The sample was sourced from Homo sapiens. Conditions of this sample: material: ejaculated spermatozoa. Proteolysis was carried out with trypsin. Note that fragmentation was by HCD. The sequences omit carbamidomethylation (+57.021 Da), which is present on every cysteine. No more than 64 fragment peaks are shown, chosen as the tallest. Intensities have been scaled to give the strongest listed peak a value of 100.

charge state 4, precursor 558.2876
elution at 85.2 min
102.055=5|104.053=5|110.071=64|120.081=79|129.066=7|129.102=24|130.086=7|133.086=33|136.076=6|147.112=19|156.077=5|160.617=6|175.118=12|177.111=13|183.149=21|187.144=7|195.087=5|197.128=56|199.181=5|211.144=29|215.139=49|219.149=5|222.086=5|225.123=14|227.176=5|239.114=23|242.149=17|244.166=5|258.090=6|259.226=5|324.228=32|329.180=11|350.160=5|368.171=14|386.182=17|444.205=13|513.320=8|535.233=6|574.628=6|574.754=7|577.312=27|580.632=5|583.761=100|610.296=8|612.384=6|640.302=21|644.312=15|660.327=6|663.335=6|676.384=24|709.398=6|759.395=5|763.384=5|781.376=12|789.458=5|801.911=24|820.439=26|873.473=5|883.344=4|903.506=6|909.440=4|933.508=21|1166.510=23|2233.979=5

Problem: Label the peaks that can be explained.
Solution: 583.761 y9^2 | 120.081 imm(F) | 110.071 imm(H) | 215.139 a2 | 324.228 internal PLI | 211.144 internal PL | 820.439 b7-H2O | 801.911 y13^2 | 129.102 y1-H2O | 239.114 internal TH | 1166.510 y9 | 640.302 y10^2 | 183.149 internal PL-CO | 933.508 b8-H2O | 147.112 y1 | 386.182 internal FTH | 644.312 y5 | 368.171 internal FTH-H2O | 225.123 b2-H2O | 444.205 y3 | 781.376 y6 | 610.296 b5-H2O | 130.086 y1-NH3 | 574.754 y9-H2O^2 | 535.233 y8^2 | 663.335 y16^3 | 258.090 internal PC | 227.176 internal LI | 199.181 internal LI-CO | 580.632 y14^3 | 102.055 a1 | 909.440 y7

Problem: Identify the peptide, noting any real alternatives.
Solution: ELFTHPLILPCQHSICHK (secure)

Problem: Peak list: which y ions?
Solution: y1, y3, y5, y6, y7, y8, y9, y10, y13, y14 and y16.